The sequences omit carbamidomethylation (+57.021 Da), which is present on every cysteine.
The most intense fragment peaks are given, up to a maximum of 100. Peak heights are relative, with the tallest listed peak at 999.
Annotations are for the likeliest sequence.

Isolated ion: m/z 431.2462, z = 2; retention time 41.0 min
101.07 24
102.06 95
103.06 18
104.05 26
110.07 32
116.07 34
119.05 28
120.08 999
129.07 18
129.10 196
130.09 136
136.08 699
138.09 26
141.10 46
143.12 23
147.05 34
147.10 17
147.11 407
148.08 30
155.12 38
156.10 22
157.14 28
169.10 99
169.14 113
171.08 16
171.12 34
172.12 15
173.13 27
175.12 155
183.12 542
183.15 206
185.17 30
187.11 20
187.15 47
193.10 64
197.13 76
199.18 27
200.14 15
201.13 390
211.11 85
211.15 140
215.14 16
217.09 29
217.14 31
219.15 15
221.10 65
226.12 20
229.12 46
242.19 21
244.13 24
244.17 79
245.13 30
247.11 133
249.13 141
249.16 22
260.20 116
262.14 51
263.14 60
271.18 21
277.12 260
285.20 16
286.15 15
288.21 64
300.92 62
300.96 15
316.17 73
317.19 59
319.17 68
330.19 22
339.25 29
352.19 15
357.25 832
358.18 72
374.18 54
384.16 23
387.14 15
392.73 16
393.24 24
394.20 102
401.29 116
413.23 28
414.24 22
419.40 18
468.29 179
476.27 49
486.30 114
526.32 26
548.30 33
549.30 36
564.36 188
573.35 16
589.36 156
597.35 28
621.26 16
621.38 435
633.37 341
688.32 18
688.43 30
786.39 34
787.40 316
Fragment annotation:
147.11,y1 +K
260.20,y2 +I
357.25,y3 +P
486.30,y4 +E
633.37,y5 +F
317.19,y5++
229.12,b2 +EV
129.10,y1-H2O
130.09,y1-NH3
242.19,y2-H2O
339.25,y3-H2O
468.29,y4-H2O
211.11,b2-H2O
358.18,b3-H2O
102.06,a1
201.13,a2
374.18,internal-FEP
120.08,immonium F
Interpretation: EVFEPIK
Estimated confidence: 98%
PTMs: none
Chemical formula: C41H64N8O12
Monoisotopic mass: 860.4644 Da
Intensity explained: 42%
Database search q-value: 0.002
Protein: Cysteine--tRNA ligase (cysS, A0A1D2LV38)
Species: Brochothrix thermosphacta
Measured neutral mass: 860.478 Da
Residues the ladder does not order: E1-V2

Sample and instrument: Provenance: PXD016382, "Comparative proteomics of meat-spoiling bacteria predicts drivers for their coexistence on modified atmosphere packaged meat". Experimental condition: material: bacterial cells; medium: meat simulation medium; time: exponential growth phase. Proteins were digested with trypsin. Mass spectrometer Q Exactive HF-X, fragmentation HCD.